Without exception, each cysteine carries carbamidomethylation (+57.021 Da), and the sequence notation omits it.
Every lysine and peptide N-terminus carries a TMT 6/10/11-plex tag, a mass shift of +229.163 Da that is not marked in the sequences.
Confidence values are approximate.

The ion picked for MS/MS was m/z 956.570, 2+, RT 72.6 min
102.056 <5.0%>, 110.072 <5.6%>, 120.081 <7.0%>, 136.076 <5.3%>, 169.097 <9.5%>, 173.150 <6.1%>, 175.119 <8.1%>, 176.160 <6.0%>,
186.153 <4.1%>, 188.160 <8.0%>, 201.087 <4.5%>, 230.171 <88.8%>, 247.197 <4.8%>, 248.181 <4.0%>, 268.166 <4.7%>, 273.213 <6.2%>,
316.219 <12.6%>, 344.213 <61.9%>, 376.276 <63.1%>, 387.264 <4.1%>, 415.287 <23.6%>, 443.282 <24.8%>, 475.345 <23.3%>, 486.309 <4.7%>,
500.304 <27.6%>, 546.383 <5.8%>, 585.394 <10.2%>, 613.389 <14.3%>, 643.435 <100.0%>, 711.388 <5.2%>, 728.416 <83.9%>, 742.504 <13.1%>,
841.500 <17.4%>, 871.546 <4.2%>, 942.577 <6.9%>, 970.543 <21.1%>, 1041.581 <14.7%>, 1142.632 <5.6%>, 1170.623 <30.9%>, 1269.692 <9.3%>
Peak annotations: 643.435 = y4 | 230.171 = cleaved tag | 728.416 = b5 | 376.276 = y1 | 344.213 = b1 | 1170.623 = b9 | 500.304 = b3 | 443.282 = b2 | 415.287 = a2 | 475.345 = y2 | 970.543 = b7 | 841.500 = b6 | 1041.581 = b8 | 613.389 = b4 | 742.504 = y5 | 316.219 = a1 | 585.394 = a4 | 169.097 = internal PA | 1269.692 = b10 | 942.577 = y7 | 546.383 = y3 | 1142.632 = a9 | 711.388 = b5-NH3 | 102.056 = immonium E | 268.166 = internal VPA | 201.087 = internal EA | 871.546 = y6
Ranked matches: {"NVGLDIEAEVPAVK": "fairly confident, 90%"}
Modifications: only the fixed ones
Chemical formula: C80[13C]8H148N18[15N]2O26
Monoisotopic mass: 1911.1083 Da
Cleavages seen: 13 of 13
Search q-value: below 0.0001
Order not fixed by the main ion series: none

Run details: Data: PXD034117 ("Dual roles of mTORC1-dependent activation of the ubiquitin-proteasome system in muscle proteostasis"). The sample derives from Mus musculus. Experimental condition: material: skeletal muscle. The sample was digested using trypsin. The mass spectrometer was Q Exactive HF.